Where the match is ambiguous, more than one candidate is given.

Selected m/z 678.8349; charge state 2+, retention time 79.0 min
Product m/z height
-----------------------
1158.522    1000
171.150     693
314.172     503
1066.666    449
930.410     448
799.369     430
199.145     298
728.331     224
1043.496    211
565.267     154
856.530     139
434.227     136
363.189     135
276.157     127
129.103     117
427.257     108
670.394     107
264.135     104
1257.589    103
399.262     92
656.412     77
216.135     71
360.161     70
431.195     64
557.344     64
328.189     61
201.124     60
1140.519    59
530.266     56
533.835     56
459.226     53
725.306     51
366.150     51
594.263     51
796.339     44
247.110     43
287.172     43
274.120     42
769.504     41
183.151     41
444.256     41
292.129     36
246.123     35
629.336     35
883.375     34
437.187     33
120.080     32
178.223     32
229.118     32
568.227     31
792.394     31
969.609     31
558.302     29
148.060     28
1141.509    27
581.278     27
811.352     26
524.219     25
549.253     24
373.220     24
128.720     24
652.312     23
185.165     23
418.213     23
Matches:
1. VVDLMAYMASKE - 99%
Modifications: none
Formula: C59H97N13O19S2
Monoisotopic mass: 1355.6465 Da
Explained intensity: 73%
Neutral mass: 1355.655 Da
Order not shown by the fragments: none
Peak identities:
| m/z | ion |
|---|---|
| 148.060 | y1 |
| 276.157 | y2 |
| 363.189 | y3 |
| 434.227 | y4 |
| 565.267 | y5 |
| 728.331 | y6 |
| 799.369 | y7 |
| 930.410 | y8 |
| 1043.496 | y9 |
| 1158.522 | y10 |
| 1257.589 | y11 |
| 199.145 | b2 |
| 314.172 | b3 |
| 427.257 | b4 |
| 558.302 | b5 |
| 629.336 | b6 |
| 792.394 | b7 |
| 1140.519 | y10-H2O |
| 171.150 | a2 |
| 399.262 | a4 |
| 201.124 | int DL-CO |
| 216.135 | int SK |
| 229.118 | int DL |
| 287.172 | int ASK |
| 328.189 | int VDL |
| 360.161 | int DLM |
| 366.150 | int MAY |
| 418.213 | int MASK |
| 431.195 | int DLMA |
| 437.187 | int AYMA |
| 459.226 | int VDLM |
Likely also present: QYPISLVLAPTR (2+, m/z 679.40): b2 292.129, y3 373.220, y4 444.256, y5 557.344, y6 656.412, y8 856.530, y9 969.609, y10 1066.666

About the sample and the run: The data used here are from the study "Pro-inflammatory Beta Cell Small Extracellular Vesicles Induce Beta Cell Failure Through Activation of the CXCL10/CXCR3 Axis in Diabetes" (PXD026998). Sample: Mus musculus. Experimental condition: strain: MIN6; material: small extracellular vesicles from beta cells; treatment: pro-inflammatory cytokines. Digested with trypsin. Recorded with HCD fragmentation (instrument: Orbitrap Fusion Lumos).